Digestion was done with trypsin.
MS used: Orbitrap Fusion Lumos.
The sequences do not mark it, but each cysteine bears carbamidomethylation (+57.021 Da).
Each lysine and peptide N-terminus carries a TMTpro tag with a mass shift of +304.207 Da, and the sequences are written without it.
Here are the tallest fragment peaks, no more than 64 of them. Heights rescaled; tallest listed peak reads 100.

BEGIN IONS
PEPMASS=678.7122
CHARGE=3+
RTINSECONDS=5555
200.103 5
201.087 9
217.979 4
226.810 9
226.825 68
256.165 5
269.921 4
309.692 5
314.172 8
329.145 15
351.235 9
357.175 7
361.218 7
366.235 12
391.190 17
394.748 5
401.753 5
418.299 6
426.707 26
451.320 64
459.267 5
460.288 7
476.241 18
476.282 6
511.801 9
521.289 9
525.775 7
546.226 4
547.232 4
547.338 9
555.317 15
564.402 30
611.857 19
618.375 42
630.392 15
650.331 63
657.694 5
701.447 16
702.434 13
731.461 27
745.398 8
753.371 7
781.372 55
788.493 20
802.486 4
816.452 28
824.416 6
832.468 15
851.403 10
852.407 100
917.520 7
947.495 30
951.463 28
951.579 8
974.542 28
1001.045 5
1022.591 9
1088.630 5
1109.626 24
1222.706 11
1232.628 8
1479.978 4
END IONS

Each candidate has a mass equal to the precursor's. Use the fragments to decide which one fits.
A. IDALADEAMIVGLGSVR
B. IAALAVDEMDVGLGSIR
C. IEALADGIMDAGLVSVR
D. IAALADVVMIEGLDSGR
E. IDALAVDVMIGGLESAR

IEALADGIMDAGLVSVR, option C.

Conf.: confident, 99%
Fragment ions:
y3: 361.218
y4: 460.288
y6: 630.392
y8: 816.452
y9: 947.495
y12: 1232.628
b1: 418.299
b2: 547.338
b3: 618.375
b4: 731.461
b5: 802.486
b6: 917.520
b7: 974.542
internal-ALA: 256.165
internal-EAL: 314.172
internal-LADG: 357.175